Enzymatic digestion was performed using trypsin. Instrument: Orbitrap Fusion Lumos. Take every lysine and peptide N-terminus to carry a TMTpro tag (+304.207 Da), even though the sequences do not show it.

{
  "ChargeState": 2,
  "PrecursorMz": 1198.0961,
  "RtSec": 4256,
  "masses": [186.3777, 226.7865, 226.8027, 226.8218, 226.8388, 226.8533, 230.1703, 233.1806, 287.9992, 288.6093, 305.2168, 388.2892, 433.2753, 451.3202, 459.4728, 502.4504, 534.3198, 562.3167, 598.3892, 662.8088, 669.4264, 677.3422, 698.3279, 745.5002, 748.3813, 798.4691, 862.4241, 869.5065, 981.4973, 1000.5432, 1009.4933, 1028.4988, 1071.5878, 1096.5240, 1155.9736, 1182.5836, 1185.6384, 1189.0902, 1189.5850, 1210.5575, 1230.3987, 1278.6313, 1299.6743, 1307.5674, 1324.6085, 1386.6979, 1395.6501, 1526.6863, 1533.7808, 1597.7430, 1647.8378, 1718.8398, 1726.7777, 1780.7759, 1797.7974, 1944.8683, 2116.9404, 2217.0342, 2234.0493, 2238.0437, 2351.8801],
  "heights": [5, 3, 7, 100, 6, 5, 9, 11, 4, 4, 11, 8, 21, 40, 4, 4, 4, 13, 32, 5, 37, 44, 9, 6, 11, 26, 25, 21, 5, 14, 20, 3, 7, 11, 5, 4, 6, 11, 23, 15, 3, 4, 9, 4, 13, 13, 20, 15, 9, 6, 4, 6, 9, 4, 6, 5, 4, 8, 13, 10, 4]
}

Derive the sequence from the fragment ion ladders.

With a charge of 2+, the precursor at m/z 1198.0961 amounts to 2394.178 Da as a neutral molecule.

Start at 19.018 (water plus a proton) and follow the y series from the C-terminus:
y1 451.3202: +432.3024 = K(+304.21)
y2 598.3892: +147.0690 = F
y3 669.4264: +71.0372 = A
y4 798.4691: +129.0427 = E
y5 869.5065: +71.0374 = A
y6 1000.5432: +131.0367 = M
y7 1071.5878: +71.0446 = A
y8 1185.6384: +114.0506 = N
y9 1299.6743: +114.0359 = N
y10 1386.6979: +87.0236 = S
y11 1533.7808: +147.0829 = F
y12 1647.8378: +114.0570 = N
Between the last y ion and the whole peptide (MH+): 747.35 = a gap, not read here

Start at 1.007 (a proton) and follow the b series from the N-terminus:
b1 433.2753: +432.2680 = Q with the terminal +304.21
b2 562.3167: +129.0414 = E
b3 677.3422: +115.0255 = D
b4 748.3813: +71.0391 = A
b5 862.4241: +114.0428 = N
b6 1009.4933: +147.0692 = F
b7 1096.5240: +87.0307 = S
b8 1210.5575: +114.0335 = N
b9 1324.6085: +114.0510 = N
b10 1395.6501: +71.0416 = A
b11 1526.6863: +131.0362 = M
b12 1597.7430: +71.0567 = A
b13 1726.7777: +129.0347 = E
b14 1797.7974: +71.0197 = A
b15 1944.8683: +147.0709 = F
MH+ - H2O - last b ion: 432.31 = K(+304.21)

The assignment is QEDANFSNNAMAEAFK, and calculation gives its mass as 2394.177 Da.

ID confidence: 99%
Peaks accounted for: 677.34: b3; 451.32: y1; 669.43: y3; 598.39: y2; 798.47: y4; 862.42: b5; 1189.59: precursor-NH3 2+; 869.51: y5; 433.28: b1; 1009.49: b6; 1395.65: b10; 1210.56: b8; 1526.69: b11; 1000.54: y6; 562.32: b2; 1324.61: b9; 1386.70: y10; 1189.09: precursor-H2O 2+; 1096.52: b7; 305.22: tag ion; 748.38: b4; 1299.67: y9; 1726.78: b13; 1533.78: y11; 1071.59: y7; 1718.84: y13; 1597.74: b12; 1797.80: b14; 1185.64: y8; 981.50: a6; 1944.87: b15; 1780.78: b14-NH3; 1307.57: b9-NH3; 534.32: a2; 1647.84: y12